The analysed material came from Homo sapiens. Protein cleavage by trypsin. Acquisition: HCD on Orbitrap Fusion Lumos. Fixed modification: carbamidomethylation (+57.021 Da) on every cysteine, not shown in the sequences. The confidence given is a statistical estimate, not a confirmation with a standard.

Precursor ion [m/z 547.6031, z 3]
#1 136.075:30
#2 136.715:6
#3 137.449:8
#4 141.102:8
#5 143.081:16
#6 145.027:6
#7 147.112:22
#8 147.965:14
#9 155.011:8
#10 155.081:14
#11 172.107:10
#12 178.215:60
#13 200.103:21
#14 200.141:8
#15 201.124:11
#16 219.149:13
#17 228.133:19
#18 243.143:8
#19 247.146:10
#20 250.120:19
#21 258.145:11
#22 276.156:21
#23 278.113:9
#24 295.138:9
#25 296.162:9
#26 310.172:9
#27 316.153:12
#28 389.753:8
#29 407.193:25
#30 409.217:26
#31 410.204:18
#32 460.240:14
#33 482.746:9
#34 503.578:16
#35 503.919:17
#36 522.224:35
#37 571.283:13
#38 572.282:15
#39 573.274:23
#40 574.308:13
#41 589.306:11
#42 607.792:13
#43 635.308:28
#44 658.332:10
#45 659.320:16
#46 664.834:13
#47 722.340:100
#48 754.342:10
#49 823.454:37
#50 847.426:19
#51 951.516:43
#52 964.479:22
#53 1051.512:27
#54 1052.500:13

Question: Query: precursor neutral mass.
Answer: 1639.787 Da, calculated as (m/z − 1.00728) × 3.

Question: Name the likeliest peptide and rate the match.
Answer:
- QAINYSK[GG]SLDMEK | near certain

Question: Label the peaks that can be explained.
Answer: [(136.075, "imm Y"), (147.112, "y1"), (172.107, "a2"), (200.103, "b2"), (200.141, "int. IN-CO"), (201.124, "int. SL"), (228.133, "int. IN"), (250.120, "int. NY-CO"), (258.145, "y2-H2O"), (276.156, "y2"), (278.113, "int. NY"), (296.162, "b3-NH3"), (316.153, "int. SLD"), (407.193, "y3"), (409.217, "b4-H2O"), (410.204, "b4-NH3"), (460.240, "b7 2+"), (482.746, "y7 2+"), (522.224, "y4"), (572.282, "b5-H2O"), (573.274, "b5-NH3"), (607.792, "y9 2+"), (635.308, "y5"), (659.320, "b6-H2O"), (722.340, "y6"), (964.479, "y7"), (1051.512, "y8")]

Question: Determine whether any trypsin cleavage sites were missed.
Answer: Missed sites: 0.